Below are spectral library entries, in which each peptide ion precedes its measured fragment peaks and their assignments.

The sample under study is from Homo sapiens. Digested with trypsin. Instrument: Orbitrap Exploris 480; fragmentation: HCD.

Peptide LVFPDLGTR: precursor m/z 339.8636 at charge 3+
110.07 13
120.08 43 immonium F
128.10 10
129.10 13
136.08 40
143.12 11
147.11 10
169.13 100
175.12 43 y(1)
185.17 35 a(2)
197.13 18
199.10 12
199.18 38
205.06 9
213.16 12 b(2)
214.64 12 y(4)-H2O^2+
217.14 69
223.64 36 y(4)^2+
245.13 15
255.15 13
281.15 11 y(5)^2+
317.23 35
337.70 35
338.18 67
403.21 66 y(7)^2+
446.27 30 y(4)
453.21 39
459.76 35
482.31 71
561.30 48 y(5)
562.29 22
566.29 26
630.50 10
674.38 69
675.39 17
805.43 23 y(7)
840.87 10
960.77 11
Match confidence: high, 85%

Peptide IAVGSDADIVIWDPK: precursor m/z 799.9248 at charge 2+
110.07 12
117.07 12
120.08 23
129.10 16 y(1)-H2O
130.09 15 y(1)-NH3
131.09 12
136.08 12
143.12 15 internal-AV-CO
147.11 30 y(1)
157.10 11 internal-VG
157.13 36 a(2)
171.11 12 internal-AV
185.13 100 b(2)
187.14 10
199.18 28
201.12 12
224.10 12
244.17 89 y(2)
260.20 14
345.10 14
415.19 11
458.19 11
545.28 23
559.24 11
579.31 14
640.30 12
658.35 34 y(5)
702.32 11
729.34 12 b(8)
757.42 29 y(6)
870.50 17 y(7)
937.48 15
961.50 28
963.48 11
985.53 19 y(8)
1056.58 21 y(9)
1108.55 16
1171.60 21 y(10)
1258.63 16 y(11)
1315.65 52 y(12)
Match confidence: very high, 99%

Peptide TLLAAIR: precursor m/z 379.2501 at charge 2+
120.08 3
136.08 4
141.10 1
142.12 2
143.12 6
147.11 1
157.05 1
157.13 3 internal-LA-CO
158.09 2 y(1)-NH3
167.03 1
169.13 2
173.13 1
175.12 12 y(1)
185.13 5 internal-LA
187.14 100 a(2)
199.18 3
207.10 3
211.06 4
215.14 21 b(2)
216.10 2
229.07 2
245.10 2
248.95 3
255.09 3
256.17 6 internal-LAA
266.96 3
271.18 5 y(2)-NH3
273.10 2
288.20 2 y(2)
294.18 1
317.12 3
328.22 2 b(3)
342.21 3 y(3)-NH3
359.24 7 y(3)
430.28 33 y(4)
526.34 2 y(5)-NH3
527.24 1
531.24 2
543.36 82 y(5)
656.45 3 y(6)
Match confidence: very high, 99%